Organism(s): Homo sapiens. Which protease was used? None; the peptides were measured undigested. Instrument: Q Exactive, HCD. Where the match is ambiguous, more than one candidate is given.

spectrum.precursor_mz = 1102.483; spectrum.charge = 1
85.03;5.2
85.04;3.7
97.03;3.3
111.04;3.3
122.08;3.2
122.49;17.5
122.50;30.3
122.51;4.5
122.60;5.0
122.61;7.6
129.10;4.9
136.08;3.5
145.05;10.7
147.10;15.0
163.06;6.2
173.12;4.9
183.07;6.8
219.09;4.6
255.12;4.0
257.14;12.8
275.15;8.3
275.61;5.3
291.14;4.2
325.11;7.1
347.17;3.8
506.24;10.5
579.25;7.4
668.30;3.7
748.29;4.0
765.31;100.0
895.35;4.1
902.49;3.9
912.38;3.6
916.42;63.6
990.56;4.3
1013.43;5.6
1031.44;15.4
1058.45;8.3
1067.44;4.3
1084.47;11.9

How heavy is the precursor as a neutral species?
1101.476 Da. Working: subtract the proton mass 1.00728 from the m/z, then multiply by 1.

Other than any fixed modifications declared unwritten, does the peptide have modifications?
No reportable modification.

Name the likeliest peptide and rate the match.
1) GEYRGSDFTA (0.99)

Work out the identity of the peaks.
136.08 imm(Y), 506.24 b(4)+, 748.29 b(7)-NH3+, 765.31 b(7)+, 895.35 b(8)-NH3+, 912.38 b(8)+, 916.42 y(8)+, 1013.43 b(9)+, 1084.47 precursor-H2O+

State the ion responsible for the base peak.
It is b(7)+ at m/z 765.31: the first 7 residues (GEYRGSD), charge 1+.

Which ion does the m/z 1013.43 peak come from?
At m/z 1013.43: b(9)+, corresponding to the first 9 residues (GEYRGSDFT), charge 1+.